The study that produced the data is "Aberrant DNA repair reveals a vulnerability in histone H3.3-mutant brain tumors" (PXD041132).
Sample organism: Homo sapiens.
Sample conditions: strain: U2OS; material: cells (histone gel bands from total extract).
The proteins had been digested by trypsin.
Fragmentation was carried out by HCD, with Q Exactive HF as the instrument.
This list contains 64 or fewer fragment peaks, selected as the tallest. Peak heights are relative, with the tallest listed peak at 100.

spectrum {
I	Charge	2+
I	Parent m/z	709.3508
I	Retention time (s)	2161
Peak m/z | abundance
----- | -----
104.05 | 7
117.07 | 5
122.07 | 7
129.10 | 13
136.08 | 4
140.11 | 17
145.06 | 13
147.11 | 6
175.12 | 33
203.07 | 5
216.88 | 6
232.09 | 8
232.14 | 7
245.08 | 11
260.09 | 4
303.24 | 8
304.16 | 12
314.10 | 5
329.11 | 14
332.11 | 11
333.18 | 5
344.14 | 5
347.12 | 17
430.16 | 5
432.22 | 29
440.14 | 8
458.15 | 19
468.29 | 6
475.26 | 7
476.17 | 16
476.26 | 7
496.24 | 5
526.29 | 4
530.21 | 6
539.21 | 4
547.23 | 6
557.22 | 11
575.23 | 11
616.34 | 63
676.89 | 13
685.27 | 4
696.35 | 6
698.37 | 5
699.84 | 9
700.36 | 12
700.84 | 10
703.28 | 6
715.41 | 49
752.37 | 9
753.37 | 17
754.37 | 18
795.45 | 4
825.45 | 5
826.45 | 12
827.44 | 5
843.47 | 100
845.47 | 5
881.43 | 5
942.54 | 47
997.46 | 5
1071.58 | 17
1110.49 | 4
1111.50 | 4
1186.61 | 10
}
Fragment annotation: 175.12 y1 +R, 304.16 y2 +E, 432.22 y3 +Q, 616.34 y4 +K(prop), 715.41 y5 +V, 843.47 y6 +Q, 942.54 y7 +V, 1071.58 y8 +E, 1186.61 y9 +D, 145.06 b2 +SG, 232.09 b3 +S, 347.12 b4 +D, 476.17 b5 +E, 575.23 b6 +V, 703.28 b7 +Q, 826.45 y6-NH3, 329.11 b4-H2O, 458.15 b5-H2O, 557.22 b6-H2O, 685.27 b7-H2O, 117.07 a2, 547.23 a6, 700.84 precursor-NH3(2+), 203.07 int SD, 245.08 int DE, 260.09 int GSD, 314.10 int SDE-H2O, 332.11 int SDE, 344.14 int DEV
Possible sequences:
1) SGSDEVQVK(prop)QER (confidence 0.90)
Molecular formula: C57H96N18O24
Theoretical neutral mass: 1416.6845 Da
Species: Bos taurus